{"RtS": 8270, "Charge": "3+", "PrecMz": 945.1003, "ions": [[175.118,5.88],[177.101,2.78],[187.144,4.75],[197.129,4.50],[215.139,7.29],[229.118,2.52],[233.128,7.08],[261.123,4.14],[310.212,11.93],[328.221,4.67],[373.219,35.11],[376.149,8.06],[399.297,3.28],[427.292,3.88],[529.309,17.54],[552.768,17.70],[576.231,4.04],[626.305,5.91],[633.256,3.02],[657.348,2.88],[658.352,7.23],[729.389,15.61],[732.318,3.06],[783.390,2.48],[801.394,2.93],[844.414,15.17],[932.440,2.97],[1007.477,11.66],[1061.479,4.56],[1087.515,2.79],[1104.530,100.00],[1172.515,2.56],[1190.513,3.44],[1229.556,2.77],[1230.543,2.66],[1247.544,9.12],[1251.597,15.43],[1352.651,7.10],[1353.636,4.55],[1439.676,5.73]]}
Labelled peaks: y1 (175.12), a2 (187.14), b2-H2O (197.13), b2 (215.14), int(PY-CO) (233.13), int(PY) (261.12), b3-H2O (310.21), b3 (328.22), y3 (373.22), int(PYD) (376.15), a4 (399.30), b4 (427.29), y5 (529.31), y10++ (552.77), int(PYDAE) (576.23), y11++ (626.31), b6 (657.35), y6 (658.35), y7 (729.39), b8-H2O (783.39), b8 (801.39), y8 (844.41), b9 (932.44), y9 (1007.48), b10 (1061.48), y10 (1104.53), b11-H2O (1172.52), b11 (1190.51), b12 (1247.54), y11 (1251.60), y12 (1352.65), y13 (1439.68)
Candidates, best first:
#1 ITLVDDGSMEEGFSTFPYDAEGVPTR - 0.99
Monoisotopic mass: 2832.2800 Da
Intensity explained: 94%
Backbone bonds with an ion: 20 of 25
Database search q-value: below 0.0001
Taxon: Aquifex aeolicus
Order taken from the database: I1-T2, G7-S8, G22-V23, P24-T25

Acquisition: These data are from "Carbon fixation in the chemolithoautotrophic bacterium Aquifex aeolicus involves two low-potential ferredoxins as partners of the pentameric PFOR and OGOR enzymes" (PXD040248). The specimen is from Aquifex aeolicus. Proteins were digested with trypsin. Peptides were fragmented with HCD and the spectra were recorded on Q Exactive.